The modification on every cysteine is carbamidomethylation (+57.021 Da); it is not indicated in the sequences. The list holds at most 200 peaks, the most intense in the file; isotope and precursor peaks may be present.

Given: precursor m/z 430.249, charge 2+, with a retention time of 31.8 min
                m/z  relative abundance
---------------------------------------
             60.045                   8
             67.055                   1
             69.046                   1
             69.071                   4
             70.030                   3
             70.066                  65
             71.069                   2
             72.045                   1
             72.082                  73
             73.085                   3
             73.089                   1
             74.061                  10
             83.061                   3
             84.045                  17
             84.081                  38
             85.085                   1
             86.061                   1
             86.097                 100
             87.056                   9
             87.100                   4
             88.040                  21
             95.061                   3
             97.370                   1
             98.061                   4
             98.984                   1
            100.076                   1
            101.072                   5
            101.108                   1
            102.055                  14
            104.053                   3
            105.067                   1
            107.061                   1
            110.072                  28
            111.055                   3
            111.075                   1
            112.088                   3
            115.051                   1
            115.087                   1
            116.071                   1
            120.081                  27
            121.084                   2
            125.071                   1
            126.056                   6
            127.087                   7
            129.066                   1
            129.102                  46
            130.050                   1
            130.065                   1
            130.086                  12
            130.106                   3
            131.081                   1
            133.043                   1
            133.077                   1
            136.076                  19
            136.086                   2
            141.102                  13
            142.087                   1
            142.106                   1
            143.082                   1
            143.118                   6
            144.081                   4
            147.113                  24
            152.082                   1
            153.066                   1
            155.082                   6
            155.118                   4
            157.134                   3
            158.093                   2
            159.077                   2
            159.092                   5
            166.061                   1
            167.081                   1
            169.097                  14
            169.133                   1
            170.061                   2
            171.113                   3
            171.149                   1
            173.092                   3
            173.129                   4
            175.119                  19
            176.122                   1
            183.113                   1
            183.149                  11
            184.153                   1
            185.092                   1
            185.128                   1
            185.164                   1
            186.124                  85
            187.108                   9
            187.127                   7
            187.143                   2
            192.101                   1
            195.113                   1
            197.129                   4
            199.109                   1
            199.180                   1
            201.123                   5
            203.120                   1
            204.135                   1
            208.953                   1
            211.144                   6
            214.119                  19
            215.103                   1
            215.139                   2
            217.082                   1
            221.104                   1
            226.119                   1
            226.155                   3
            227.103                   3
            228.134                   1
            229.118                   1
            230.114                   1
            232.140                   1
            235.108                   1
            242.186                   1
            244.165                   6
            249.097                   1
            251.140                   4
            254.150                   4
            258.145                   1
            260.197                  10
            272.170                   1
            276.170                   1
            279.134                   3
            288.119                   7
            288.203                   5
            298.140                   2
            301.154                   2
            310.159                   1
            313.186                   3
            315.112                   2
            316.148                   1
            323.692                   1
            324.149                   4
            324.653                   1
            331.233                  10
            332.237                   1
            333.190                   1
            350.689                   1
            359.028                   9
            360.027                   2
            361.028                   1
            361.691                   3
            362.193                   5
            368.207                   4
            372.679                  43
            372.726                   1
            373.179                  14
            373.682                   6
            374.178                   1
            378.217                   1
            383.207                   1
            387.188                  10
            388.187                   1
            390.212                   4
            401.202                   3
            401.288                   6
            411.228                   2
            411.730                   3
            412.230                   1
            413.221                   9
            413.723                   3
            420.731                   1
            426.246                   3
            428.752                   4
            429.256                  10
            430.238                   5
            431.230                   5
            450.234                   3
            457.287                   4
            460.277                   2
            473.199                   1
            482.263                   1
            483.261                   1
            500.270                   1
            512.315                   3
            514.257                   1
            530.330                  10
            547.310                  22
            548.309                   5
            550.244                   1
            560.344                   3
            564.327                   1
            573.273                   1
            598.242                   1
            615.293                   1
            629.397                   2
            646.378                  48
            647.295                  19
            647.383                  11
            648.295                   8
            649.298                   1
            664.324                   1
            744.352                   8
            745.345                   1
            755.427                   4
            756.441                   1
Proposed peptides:
#1 NVVSEALK (confidence 99%)
Share of listed intensity explained: 47%
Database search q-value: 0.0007
Order not shown by the fragments: N1-V2
Peak identities: 60.045 (immonium S), 72.082 (immonium V), 73.085 (immonium V M+1), 84.045 (immonium E-H2O), 84.081 (immonium K-NH3), 85.085 (immonium K-NH3 M+1), 86.097 (immonium L/I), 87.056 (a1), 87.100 (immonium L/I M+1), 101.108 (immonium K), 102.055 (immonium E), 129.102 (y1-H2O), 130.086 (y1-NH3), 147.113 (y1), 186.124 (a2), 187.127 (a2 M+1), 214.119 (b2), 242.186 (y2-H2O), 260.197 (y2), 288.119 (SEA internal), 298.140 (VSE-H2O internal), 313.186 (b3), 316.148 (VSE internal), 323.692 (y6^2), 331.233 (y3), 332.237 (y3 M+1), 387.188 (VSEA internal), 401.202 (SEAL internal), 460.277 (y4), 547.310 (y5), 548.309 (y5 M+1), 646.378 (y6), 647.383 (y6 M+1)

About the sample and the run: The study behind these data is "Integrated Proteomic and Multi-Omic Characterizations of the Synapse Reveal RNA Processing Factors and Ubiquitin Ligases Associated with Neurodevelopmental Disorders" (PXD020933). The study covers Homo sapiens and Mus musculus. PSD fractionation (sucrose/Triton/deoxycholate) or antibody immunoprecipitation from cortex lysate; SDS-PAGE, gel slices trypsin-digested, peptides extracted, stage-tip desalting; nanoLC (EASY-nLC1200) on Q Exactive Plus Orbitrap. Sample details: strain: hiPSC-derived induced neurons; material: induced neurons; time: 3 weeks; extract: postsynaptic density fraction. Protease used: trypsin. How were the ions fragmented? By HCD.